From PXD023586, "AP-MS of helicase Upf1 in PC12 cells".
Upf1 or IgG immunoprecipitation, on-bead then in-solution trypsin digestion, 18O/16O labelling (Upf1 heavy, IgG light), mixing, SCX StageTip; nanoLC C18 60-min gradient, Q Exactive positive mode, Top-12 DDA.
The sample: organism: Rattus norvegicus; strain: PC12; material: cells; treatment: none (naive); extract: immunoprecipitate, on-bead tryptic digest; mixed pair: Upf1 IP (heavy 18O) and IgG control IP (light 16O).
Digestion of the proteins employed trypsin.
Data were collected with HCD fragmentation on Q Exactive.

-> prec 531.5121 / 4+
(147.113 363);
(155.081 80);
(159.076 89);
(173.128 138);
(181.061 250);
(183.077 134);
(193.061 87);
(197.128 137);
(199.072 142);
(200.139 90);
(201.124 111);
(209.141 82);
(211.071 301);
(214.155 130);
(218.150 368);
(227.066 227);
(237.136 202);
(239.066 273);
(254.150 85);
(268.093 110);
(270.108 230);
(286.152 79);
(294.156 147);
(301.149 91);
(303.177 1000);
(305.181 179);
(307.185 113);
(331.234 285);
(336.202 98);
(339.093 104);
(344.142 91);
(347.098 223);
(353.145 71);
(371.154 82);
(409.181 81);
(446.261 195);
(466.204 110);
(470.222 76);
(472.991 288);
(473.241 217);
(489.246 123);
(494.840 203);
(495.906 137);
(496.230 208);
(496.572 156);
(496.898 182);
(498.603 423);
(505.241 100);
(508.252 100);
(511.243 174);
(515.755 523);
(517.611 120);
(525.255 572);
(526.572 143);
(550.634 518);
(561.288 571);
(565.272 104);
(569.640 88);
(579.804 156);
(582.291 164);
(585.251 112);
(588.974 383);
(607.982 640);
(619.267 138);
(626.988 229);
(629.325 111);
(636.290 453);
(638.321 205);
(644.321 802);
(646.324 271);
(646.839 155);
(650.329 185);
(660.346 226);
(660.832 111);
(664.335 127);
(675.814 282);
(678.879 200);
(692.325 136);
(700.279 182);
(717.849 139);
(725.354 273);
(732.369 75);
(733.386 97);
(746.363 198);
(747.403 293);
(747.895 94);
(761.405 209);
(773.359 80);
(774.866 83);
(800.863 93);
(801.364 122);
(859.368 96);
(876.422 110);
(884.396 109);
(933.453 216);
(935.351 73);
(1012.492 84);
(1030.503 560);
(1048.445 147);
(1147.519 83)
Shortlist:
* EDDNGVHVVKPGDTVN[Deamidated]DIAK, probability 0.99
Modifications: deamidation on N16
Elemental formula: C89H143N25O35
Theoretical neutral mass: 2122.0178 Da
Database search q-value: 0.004
Observed mass: 2122.019 Da
Order not shown by the fragments: E1-D2, D3-N4, G5-V6, H7-V9, G12-D13, T14-V15
Labelled peaks:
147.113  y1
200.139  y2-H2O
201.124  y2-NH3
218.150  y2
227.066  b2-H2O
270.108  internal PGD
294.156  internal GVH
331.234  y3
336.202  internal VHV
344.142  internal N[Deamidated]DI
371.154  internal PGDT
446.261  y4
470.222  internal PGDTV
498.603  y14 3+
515.755  y10 2+
550.634  y16 3+
561.288  y5
579.804  y11 2+
585.251  internal PGDTVN[Deamidated]
626.988  y18 3+
747.403  y14 2+
761.405  y7
773.359  b15-NH3 2+
933.453  y9
1012.492  y10-H2O
1030.503  y10